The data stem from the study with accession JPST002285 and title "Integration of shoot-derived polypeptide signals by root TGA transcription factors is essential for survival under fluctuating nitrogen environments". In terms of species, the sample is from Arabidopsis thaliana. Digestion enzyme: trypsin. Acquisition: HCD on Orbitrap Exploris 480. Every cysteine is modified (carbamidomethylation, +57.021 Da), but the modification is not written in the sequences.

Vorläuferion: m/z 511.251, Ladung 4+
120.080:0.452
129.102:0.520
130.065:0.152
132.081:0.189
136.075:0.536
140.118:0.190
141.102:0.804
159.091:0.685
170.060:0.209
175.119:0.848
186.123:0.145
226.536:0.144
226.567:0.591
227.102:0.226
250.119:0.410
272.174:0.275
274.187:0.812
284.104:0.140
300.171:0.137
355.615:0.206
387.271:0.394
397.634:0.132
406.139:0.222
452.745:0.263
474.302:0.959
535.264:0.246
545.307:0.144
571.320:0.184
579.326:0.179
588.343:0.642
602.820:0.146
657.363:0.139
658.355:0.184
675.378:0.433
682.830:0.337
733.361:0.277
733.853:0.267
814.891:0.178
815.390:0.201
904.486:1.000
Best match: IWNYTCDGKPEVFKER
Reliability: confident
PTMs: only the fixed ones
Chemical formula: C92H136N24O27S
Calculated mass: 2040.9727 Da
Intensity explained: 40%
Bonds covered: 9 of 15
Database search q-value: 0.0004
Neutral mass: 2040.975 Da
Stretches of unproven order: I1-W2, G8-K9, P10-V12, F13-E15
Assignments: 175.119 -> y1, 579.326 -> y4, 904.486 -> y7, 452.745 -> y7++, 545.307 -> y9++, 602.820 -> y10++, 682.830 -> y11++, 733.361 -> y12++, 814.891 -> y13++, 300.171 -> b2, 272.174 -> a2, 120.080 -> imm F, 136.075 -> imm Y, 159.091 -> imm W, 815.390 -> y13++ 13C